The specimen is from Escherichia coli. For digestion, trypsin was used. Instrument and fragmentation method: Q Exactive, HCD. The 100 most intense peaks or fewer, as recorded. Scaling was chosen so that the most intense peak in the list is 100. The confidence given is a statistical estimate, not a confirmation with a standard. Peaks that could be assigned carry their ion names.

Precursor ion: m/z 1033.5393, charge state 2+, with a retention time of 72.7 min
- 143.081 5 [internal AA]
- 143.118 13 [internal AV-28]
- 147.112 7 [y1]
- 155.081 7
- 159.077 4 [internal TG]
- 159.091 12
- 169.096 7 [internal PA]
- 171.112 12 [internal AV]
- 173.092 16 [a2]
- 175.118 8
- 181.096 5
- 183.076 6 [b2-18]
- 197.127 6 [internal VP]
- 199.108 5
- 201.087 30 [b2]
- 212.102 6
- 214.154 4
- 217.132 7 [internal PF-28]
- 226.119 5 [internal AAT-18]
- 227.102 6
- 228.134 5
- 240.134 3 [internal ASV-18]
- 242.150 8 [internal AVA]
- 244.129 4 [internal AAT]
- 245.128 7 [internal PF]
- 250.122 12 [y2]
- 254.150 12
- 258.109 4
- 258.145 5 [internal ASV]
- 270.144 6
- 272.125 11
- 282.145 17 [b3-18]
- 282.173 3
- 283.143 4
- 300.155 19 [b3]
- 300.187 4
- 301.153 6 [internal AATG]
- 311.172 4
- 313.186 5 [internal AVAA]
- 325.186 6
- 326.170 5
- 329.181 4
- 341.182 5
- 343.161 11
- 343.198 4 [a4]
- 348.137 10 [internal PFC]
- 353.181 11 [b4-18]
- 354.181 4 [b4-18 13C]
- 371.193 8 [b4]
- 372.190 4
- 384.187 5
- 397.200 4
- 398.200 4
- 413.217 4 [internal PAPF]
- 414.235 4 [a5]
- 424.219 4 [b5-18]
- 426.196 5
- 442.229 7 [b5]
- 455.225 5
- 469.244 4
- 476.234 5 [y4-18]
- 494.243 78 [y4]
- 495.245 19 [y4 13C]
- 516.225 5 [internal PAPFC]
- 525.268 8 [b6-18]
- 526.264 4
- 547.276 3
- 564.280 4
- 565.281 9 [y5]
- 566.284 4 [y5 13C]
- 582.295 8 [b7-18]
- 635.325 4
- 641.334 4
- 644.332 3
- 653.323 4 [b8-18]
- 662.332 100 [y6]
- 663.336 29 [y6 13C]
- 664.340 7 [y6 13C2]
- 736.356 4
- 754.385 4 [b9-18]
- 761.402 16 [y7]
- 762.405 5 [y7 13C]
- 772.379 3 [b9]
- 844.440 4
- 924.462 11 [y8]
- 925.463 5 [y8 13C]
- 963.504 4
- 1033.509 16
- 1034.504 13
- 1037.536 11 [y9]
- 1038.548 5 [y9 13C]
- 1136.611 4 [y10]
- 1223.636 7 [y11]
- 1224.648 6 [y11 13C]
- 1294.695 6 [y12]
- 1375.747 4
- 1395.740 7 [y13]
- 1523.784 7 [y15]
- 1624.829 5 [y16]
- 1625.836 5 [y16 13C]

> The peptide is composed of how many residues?
A total of 21 residues.

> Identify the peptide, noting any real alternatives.
- EAVAATGATASVIYVPAPFCK [0.99]